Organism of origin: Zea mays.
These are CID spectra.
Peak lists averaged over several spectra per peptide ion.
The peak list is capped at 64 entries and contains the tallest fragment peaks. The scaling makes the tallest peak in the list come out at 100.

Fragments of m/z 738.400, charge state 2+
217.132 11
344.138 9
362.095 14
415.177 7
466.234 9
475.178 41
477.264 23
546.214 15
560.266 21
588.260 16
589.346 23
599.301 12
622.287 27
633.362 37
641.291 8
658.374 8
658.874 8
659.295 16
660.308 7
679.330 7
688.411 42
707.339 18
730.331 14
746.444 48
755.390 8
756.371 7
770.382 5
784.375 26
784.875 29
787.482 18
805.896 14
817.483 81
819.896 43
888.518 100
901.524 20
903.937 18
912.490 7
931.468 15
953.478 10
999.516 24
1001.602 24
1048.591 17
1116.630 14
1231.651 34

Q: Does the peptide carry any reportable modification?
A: None to report.

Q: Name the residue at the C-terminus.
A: Phenylalanine (F)

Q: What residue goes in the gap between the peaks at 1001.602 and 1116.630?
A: Gap: 115.028 | Match: aspartate (D) | Residue mass: 115.027

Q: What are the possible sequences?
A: LMDDLAALRPTIF
Confidence: very high, 99%
Could also be: none found

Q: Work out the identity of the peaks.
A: y4 477.264, y5 633.362, y6 746.444, y7 817.483, y8 888.518, y9 1001.602, y10 1116.630, y11 1231.651, b4 475.178, b5 588.260, b6 659.295, b7 730.331, b9 999.516, b11++ 599.301, b6-H2O 641.291, a2 217.132, a5 560.266, int(DDL) 344.138, int(MDD) 362.095, int(DDLA) 415.177, b6 isotope 660.308

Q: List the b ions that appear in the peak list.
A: b4, b5, b6, b7, b9 and b11.